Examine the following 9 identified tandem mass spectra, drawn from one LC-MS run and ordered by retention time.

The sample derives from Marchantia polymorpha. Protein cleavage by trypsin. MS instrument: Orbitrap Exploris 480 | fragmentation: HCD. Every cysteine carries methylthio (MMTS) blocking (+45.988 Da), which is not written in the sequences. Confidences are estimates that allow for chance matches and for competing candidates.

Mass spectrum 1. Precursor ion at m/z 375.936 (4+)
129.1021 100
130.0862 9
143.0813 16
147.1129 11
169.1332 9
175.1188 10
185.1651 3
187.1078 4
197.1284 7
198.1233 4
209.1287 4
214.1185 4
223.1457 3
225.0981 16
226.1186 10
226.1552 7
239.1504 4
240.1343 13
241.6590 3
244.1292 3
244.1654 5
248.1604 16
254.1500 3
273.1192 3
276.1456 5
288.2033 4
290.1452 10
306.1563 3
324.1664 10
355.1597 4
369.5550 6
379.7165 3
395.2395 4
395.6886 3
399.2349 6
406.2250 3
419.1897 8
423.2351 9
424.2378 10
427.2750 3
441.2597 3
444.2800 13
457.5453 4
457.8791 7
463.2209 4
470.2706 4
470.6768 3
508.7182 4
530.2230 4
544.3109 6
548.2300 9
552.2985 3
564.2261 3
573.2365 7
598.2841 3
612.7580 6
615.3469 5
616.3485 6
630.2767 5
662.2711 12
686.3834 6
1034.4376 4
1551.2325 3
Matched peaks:
* 175.1188 = y1+ +R
* 290.1452 = y2+ +D
* 419.1897 = y3+ +E
* 548.2300 = y4+ +E
* 662.2711 = y5+ +N
* 395.6886 = y6++ +K
* 1034.4376 = y8+ +ED
* 630.2767 = y10++ +PQ
* 463.2209 = y11+++ +K
* 273.1192 = y2-NH3+
* 530.2230 = y4-H2O+
* 508.7182 = y8-H2O++
* 573.2365 = y9-NH3++
Peptide: LKPQEDKNEEDR
Match probability: 99%
Calculated monoisotopic mass: 1499.7216 Da
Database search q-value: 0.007
From protein: AAA+ ATPase domain-containing protein (AXG93_1952s1040, A0A176WL91)
Taxon: Marchantia polymorpha

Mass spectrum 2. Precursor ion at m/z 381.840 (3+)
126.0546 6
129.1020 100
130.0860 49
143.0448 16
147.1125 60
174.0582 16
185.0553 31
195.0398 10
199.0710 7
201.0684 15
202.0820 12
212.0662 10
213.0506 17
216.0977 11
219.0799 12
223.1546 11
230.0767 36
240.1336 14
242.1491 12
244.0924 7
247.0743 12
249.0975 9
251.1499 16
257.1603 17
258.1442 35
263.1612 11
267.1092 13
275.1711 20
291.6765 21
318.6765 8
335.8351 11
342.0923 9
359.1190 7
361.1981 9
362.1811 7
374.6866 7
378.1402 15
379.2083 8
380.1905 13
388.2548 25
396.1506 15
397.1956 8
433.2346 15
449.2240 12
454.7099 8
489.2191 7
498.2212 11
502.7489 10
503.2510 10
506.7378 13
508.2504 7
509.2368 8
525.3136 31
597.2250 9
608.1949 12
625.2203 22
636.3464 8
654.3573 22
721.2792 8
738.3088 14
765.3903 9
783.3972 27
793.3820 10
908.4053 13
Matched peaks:
* 147.1125 = y1+ +K
* 275.1711 = y2+ +Q
* 388.2548 = y3+ +L
* 525.3136 = y4+ +H
* 263.1612 = y4++
* 654.3573 = y5+ +E
* 783.3972 = y6+ +E
* 449.2240 = y7++ +N
* 506.7378 = y8++ +D
* 247.0743 = b2+ +MD
* 129.1020 = y1-H2O+
* 130.0860 = y1-NH3+
* 257.1603 = y2-H2O+
* 258.1442 = y2-NH3+
* 636.3464 = y5-H2O+
* 318.6765 = y5-H2O++
* 765.3903 = y6-H2O+
* 498.2212 = y8-NH3++
* 219.0799 = a2+
* 359.1190 = internal-DNE
* 362.1811 = internal-EHL-H2O
* 378.1402 = internal-EEH-H2O
* 379.2083 = internal-HLQ
* 380.1905 = internal-EHL
* 396.1506 = internal-EEH
* 508.2504 = internal-EHLQ
* 509.2368 = internal-EEHL
Peptide: MDNEEHLQK
Match probability: 99%
Calculated monoisotopic mass: 1142.5026 Da
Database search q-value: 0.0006
From protein: non-specific serine/threonine protein kinase (AXG93_3052s1160, A0A176WKW2)
Taxon: Marchantia polymorpha

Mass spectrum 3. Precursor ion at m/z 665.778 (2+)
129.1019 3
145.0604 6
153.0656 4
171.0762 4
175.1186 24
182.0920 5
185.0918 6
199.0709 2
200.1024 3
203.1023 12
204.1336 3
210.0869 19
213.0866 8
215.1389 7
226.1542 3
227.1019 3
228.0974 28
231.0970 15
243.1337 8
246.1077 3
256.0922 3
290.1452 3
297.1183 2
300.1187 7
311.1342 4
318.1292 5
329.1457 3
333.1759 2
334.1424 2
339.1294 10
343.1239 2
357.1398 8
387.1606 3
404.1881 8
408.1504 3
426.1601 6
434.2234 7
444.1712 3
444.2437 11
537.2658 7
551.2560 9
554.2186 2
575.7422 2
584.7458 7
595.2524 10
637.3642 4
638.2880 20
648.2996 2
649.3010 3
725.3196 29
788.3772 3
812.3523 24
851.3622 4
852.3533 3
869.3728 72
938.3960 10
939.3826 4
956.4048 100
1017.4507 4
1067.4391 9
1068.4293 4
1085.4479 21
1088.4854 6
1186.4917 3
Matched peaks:
* 175.1186 = y1+ +R
* 290.1452 = y2+ +D
* 404.1881 = y3+ +N
* 551.2560 = y4+ +F
* 638.2880 = y5+ +S
* 725.3196 = y6+ +S
* 812.3523 = y7+ +S
* 869.3728 = y8+ +G
* 956.4048 = y9+ +S
* 1085.4479 = y10+ +E
* 1186.4917 = y11+ +T
* 145.0604 = b2+ +GS
* 246.1077 = b3+ +T
* 387.1606 = y3-NH3+
* 851.3622 = y8-H2O+
* 852.3533 = y8-NH3+
* 938.3960 = y9-H2O+
* 939.3826 = y9-NH3+
* 1067.4391 = y10-H2O+
* 1068.4293 = y10-NH3+
* 584.7458 = y11-H2O++
* 228.0974 = b3-H2O+
* 357.1398 = b4-H2O+
* 444.1712 = b5-H2O+
* 203.1023 = internal-TE-CO
* 213.0866 = internal-TE-H2O
* 231.0970 = internal-TE
* 300.1187 = internal-STE-H2O
* 318.1292 = internal-STE
Peptide: GSTESGSSSFNDR
Match probability: 99%
Calculated monoisotopic mass: 1329.5433 Da
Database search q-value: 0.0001
From protein: COP1-interacting protein 7 (AXG93_3544s1010, A0A176VPS5)
Taxon: Marchantia polymorpha

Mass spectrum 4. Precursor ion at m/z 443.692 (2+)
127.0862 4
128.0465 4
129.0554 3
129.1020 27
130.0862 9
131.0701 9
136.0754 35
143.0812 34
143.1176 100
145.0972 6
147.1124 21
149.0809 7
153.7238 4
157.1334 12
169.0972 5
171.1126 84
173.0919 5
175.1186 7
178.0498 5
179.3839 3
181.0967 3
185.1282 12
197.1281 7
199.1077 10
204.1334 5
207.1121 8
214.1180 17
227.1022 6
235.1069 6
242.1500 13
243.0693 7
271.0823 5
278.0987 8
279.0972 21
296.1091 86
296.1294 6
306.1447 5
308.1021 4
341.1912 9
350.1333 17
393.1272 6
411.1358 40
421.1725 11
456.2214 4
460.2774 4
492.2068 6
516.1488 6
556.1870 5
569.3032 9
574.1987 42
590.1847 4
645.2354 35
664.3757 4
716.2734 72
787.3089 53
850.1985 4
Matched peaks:
* 147.1124 = y1+ +K
* 296.1091 = y2+ +C
* 411.1358 = y3+ +D
* 574.1987 = y4+ +Y
* 645.2354 = y5+ +A
* 716.2734 = y6+ +A
* 787.3089 = y7+ +A
* 171.1126 = b2+ +VA
* 242.1500 = b3+ +A
* 129.1020 = y1-H2O+
* 130.0862 = y1-NH3+
* 278.0987 = y2-H2O+
* 393.1272 = y3-H2O+
* 556.1870 = y4-H2O+
* 143.1176 = a2+
* 143.0812 = internal-AA
* 207.1121 = internal-AY-CO
* 214.1180 = internal-AAA
* 235.1069 = internal-AY
* 279.0972 = internal-YD
* 306.1447 = internal-AAY
* 350.1333 = internal-AYD
* 421.1725 = internal-AAYD
* 136.0754 = imm. Y
Peptide: VAAAYDCK
Match probability: 99%
Calculated monoisotopic mass: 885.3725 Da
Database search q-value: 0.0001
From protein: ERBB-3 BINDING PROTEIN 1 (AXG93_1774s1310, A0A176W361)
Taxon: Marchantia polymorpha

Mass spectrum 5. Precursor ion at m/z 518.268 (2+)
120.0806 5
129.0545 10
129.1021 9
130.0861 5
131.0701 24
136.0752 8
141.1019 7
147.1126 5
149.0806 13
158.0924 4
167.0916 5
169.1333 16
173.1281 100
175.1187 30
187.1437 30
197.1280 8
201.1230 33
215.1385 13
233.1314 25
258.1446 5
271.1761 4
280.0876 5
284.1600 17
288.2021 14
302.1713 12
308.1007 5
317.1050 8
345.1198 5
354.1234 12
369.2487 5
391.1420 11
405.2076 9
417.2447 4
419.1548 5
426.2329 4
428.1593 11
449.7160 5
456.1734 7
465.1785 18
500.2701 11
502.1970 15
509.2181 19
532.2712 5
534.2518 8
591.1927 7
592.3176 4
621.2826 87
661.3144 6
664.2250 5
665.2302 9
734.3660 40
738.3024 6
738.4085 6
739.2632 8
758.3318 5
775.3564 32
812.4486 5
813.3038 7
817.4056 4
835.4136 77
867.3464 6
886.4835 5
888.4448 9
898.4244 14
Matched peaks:
* 175.1187 = y1+ +R
* 405.2076 = y3+ +TE
* 534.2518 = y4+ +E
* 621.2826 = y5+ +S
* 734.3660 = y6+ +I
* 835.4136 = y7+ +T
* 201.1230 = b2+ +SL
* 302.1713 = b3+ +T
* 158.0924 = y1-NH3+
* 817.4056 = y7-H2O+
* 284.1600 = b3-H2O+
* 173.1281 = a2+
* 187.1437 = internal-LT-CO
* 197.1280 = internal-LT-H2O
* 215.1385 = internal-LT
Peptide: SLTISETER
Match probability: 99%
Calculated monoisotopic mass: 1034.5244 Da
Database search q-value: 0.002

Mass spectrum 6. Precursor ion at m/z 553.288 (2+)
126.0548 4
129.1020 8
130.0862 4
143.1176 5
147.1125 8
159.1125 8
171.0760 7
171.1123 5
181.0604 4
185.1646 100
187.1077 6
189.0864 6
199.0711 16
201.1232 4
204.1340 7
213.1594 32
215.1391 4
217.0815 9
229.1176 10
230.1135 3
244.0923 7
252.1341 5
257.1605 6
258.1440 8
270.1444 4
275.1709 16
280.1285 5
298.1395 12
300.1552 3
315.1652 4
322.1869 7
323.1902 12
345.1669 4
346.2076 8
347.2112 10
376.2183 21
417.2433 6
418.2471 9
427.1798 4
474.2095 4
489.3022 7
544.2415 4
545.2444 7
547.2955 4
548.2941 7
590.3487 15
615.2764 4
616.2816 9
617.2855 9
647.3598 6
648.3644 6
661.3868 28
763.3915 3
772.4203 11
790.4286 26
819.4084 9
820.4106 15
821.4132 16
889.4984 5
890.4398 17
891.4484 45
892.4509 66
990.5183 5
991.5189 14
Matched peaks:
* 147.1125 = y1+ +K
* 275.1709 = y2+ +Q
* 376.2183 = y3+ +T
* 489.3022 = y4+ +L
* 590.3487 = y5+ +T
* 661.3868 = y6+ +A
* 790.4286 = y7+ +E
* 889.4984 = y8+ +V
* 217.0815 = b2+ +ES
* 129.1020 = y1-H2O+
* 130.0862 = y1-NH3+
* 257.1605 = y2-H2O+
* 258.1440 = y2-NH3+
* 772.4203 = y7-H2O+
* 199.0711 = b2-H2O+
* 298.1395 = b3-H2O+
* 427.1798 = b4-H2O+
* 189.0864 = a2+
* 300.1552 = internal-VEA
Peptide: ESVEATLTQK
Match probability: 99%
Calculated monoisotopic mass: 1104.5663 Da
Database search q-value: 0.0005
From protein: BolA-like protein (AXG93_146s1190, A0A176W7S2)
Taxon: Marchantia polymorpha

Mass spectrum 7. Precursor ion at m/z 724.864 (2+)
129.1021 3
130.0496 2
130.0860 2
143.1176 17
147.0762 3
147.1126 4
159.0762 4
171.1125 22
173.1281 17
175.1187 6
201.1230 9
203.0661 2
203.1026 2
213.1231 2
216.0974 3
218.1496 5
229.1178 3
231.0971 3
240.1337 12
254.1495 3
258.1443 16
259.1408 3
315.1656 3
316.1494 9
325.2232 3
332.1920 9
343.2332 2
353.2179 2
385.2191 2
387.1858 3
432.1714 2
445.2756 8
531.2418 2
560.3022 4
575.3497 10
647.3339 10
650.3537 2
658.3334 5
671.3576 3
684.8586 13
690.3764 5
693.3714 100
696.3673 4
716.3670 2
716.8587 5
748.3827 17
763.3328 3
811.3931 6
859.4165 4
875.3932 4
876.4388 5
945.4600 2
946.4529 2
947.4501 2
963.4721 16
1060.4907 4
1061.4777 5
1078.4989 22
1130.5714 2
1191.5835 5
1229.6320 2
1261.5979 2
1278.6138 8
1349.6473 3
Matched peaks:
* 147.1126 = y1+ +K
* 218.1496 = y2+ +A
* 332.1920 = y3+ +N
* 445.2756 = y4+ +L
* 560.3022 = y5+ +D
* 647.3339 = y6+ +S
* 748.3827 = y7+ +T
* 876.4388 = y8+ +Q
* 963.4721 = y9+ +S
* 1078.4989 = y10+ +D
* 1191.5835 = y11+ +L
* 1278.6138 = y12+ +S
* 1349.6473 = y13+ +A
* 171.1125 = b2+ +VA
* 258.1443 = b3+ +S
* 129.1021 = y1-H2O+
* 130.0860 = y1-NH3+
* 201.1230 = y2-NH3+
* 315.1656 = y3-NH3+
* 859.4165 = y8-NH3+
* 945.4600 = y9-H2O+
* 946.4529 = y9-NH3+
* 1060.4907 = y10-H2O+
* 1061.4777 = y10-NH3+
* 531.2418 = y10-NH3++
* 1261.5979 = y12-NH3+
* 240.1337 = b3-H2O+
* 353.2179 = b4-H2O+
* 143.1176 = a2+
* 159.0762 = internal-AS
* 203.0661 = internal-DS
* 216.0974 = internal-SQ
* 229.1178 = internal-LD
* 316.1494 = internal-SLD
* 387.1858 = internal-ASLD
* 432.1714 = internal-DSQT
* 947.4501 = y9-NH3+ M+1
Peptide: VASLDSQTSDLNAK
Match probability: 99%
Calculated monoisotopic mass: 1447.7155 Da
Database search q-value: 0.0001
From protein: C2 domain-containing protein (AXG93_879s1070, A0A176WS12)
Taxon: Marchantia polymorpha

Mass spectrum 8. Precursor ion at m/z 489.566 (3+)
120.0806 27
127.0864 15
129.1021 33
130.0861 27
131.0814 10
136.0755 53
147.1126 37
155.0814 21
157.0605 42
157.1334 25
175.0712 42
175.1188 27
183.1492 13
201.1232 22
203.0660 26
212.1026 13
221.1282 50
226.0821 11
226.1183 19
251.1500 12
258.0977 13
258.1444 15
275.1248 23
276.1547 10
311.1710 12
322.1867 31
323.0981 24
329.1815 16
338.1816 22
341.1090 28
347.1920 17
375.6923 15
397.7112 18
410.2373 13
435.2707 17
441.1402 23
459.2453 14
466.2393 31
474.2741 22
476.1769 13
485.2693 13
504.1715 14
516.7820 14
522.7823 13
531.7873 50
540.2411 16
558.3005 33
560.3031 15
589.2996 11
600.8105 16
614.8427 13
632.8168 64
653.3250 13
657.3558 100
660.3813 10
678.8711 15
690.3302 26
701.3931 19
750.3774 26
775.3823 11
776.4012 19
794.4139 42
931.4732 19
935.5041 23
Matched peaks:
* 175.1188 = y1+ +R
* 322.1867 = y2+ +F
* 435.2707 = y3+ +L
* 474.2741 = y7++
* 531.7873 = y8++ +D
* 589.2996 = y9++ +D
* 632.8168 = y10++ +S
* 690.3302 = y11++ +D
* 203.0660 = b2+ +SD
* 522.7823 = y8-H2O++
* 175.0712 = a2+
* 120.0806 = imm. F
Peptide: SDSDDRQEVLFR
Match probability: 99%
Calculated monoisotopic mass: 1465.6797 Da
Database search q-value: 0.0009

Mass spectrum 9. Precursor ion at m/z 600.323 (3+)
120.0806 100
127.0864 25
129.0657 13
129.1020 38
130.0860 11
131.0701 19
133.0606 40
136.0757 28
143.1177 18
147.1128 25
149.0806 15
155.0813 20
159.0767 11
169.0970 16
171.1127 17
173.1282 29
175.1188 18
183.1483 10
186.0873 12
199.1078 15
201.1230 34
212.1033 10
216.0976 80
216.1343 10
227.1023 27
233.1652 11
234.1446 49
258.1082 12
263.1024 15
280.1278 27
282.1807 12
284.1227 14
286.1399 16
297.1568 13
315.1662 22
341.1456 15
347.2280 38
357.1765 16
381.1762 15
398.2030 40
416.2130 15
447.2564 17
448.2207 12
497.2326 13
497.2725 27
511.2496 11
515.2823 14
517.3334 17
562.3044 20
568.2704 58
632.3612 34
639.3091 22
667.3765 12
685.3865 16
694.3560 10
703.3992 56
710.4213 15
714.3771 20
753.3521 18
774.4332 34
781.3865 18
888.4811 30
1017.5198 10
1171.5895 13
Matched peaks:
* 147.1128 = y1+ +K
* 234.1446 = y2+ +S
* 347.2280 = y3+ +I
* 517.3334 = y5+ +AV
* 632.3612 = y6+ +D
* 703.3992 = y7+ +A
* 774.4332 = y8+ +A
* 888.4811 = y9+ +N
* 1017.5198 = y10+ +E
* 1171.5895 = y12+ +GP
* 216.0976 = b2+ +TN
* 315.1662 = b3+ +V
* 416.2130 = b4+ +T
* 515.2823 = b5+ +V
* 685.3865 = b7+ +LG
* 129.1020 = y1-H2O+
* 130.0860 = y1-NH3+
* 216.1343 = y2-H2O+
* 297.1568 = b3-H2O+
* 398.2030 = b4-H2O+
* 497.2725 = b5-H2O+
* 667.3765 = b7-H2O+
* 258.1082 = internal-AAD
* 284.1227 = internal-GPE
* 286.1399 = internal-DAV
* 341.1456 = internal-PEN
* 357.1765 = internal-ADAV
Peptide: TNVTVLGPENAADAVISK
Match probability: 99%
Calculated monoisotopic mass: 1797.9472 Da
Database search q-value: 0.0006